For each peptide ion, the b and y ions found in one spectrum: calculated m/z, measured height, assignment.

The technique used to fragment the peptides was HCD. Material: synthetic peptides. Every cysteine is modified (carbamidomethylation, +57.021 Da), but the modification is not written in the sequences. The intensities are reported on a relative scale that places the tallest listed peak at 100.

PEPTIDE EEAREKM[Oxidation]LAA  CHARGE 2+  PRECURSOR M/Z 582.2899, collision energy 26
161.092 13 y2
259.092 8 b2
274.176 12 y3
445.705 17 b7^2
453.247 38 y8^2
502.247 44 b8^2
517.769 13 y9^2
537.766 100 b9^2
615.273 11 b5
743.368 26 b6
890.404 17 b7

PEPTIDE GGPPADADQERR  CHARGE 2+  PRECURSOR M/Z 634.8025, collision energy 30
175.119 22 y1
212.103 11 b3
309.156 5 b4
331.220 29 y2
380.193 6 b5
387.696 100 y6^2
445.210 4 y7^2
480.728 1 y8^2
495.220 20 b6
529.255 5 y9^2
566.257 7 b7
577.781 61 y10^2
588.321 47 y4
606.292 6 y11^2
681.284 23 b8
703.348 5 y5
774.385 31 y6
889.412 3 y7
938.385 10 b10
960.449 2 y8
1057.502 13 y9
1094.486 14 b11

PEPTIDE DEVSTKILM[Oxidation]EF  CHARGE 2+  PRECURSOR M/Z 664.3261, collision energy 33
166.086 16 y1
245.077 100 b2
295.129 2 y2
344.145 12 b3
431.177 2 b4
442.164 11 y3
555.248 4 y4
660.320 2 b6
668.332 2 y5
773.404 10 b7
796.427 7 y6
886.488 5 b8
897.475 9 y7
984.507 29 y8
1033.523 2 b9
1083.575 8 y9
1162.566 1 b10

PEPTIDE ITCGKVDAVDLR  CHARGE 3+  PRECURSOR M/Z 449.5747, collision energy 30
175.119 11 y1
215.139 12 b2
288.203 100 y2
403.230 15 y3
458.267 7 y8^2
486.777 9 y9^2
502.298 7 y4
566.793 48 y10^2
573.336 20 y5
617.316 57 y11^2
688.362 35 y6
774.381 5 b7
787.431 36 y7
915.526 5 y8
972.547 18 y9

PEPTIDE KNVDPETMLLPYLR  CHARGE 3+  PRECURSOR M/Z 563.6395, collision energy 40
175.119 34 y1
243.145 1 b2
274.663 16 y4^2
288.203 9 y2
342.214 4 b3
392.695 3 b7^2
451.266 11 y3
457.241 21 b4
548.319 100 y4
554.293 3 b5
661.403 25 y5
683.336 11 b6
701.358 1 b12^2
774.487 17 y6
784.384 16 b7
905.528 5 y7
915.424 15 b8
1006.575 2 y8
1028.508 8 b9